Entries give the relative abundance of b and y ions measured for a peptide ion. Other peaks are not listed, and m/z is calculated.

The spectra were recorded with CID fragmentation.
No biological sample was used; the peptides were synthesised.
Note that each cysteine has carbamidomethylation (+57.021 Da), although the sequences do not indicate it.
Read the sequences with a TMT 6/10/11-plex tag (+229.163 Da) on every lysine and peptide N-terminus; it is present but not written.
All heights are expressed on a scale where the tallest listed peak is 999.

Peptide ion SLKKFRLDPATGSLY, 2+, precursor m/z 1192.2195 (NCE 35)
708.36 [60] [y7];
781.03 [20] [b7^2];
787.54 [10] [b3];
838.54 [999] [b8^2];
922.59 [10] [b10^2];
1001.62 [10] [b12^2];
1045.14 [20] [b13^2];
1092.57 [20] [y10];
1101.68 [60] [b14^2];
1144.80 [10] [b4];
1447.97 [10] [b6];
1676.08 [180] [b8]

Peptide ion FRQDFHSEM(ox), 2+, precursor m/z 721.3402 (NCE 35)
519.19 [53] [y4];
530.78 [368] [b6^2];
574.30 [158] [b7^2];
638.82 [999] [b8^2];
666.26 [368] [y5];
776.43 [736] [b4];
923.49 [105] [b5];
1060.55 [105] [b6]

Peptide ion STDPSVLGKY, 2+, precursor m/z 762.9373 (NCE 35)
317.20 [20] [b1];
418.25 [30] [b2];
533.28 [819] [b3];
539.34 [20] [y2];
596.36 [90] [y3];
672.40 [150] [b9^2];
709.44 [80] [y4];
717.36 [20] [b5];
808.51 [20] [y5];
816.43 [40] [b6];
895.55 [10] [y6];
929.51 [50] [b7];
992.60 [999] [y7];
1107.62 [30] [y8];
1208.67 [20] [y9]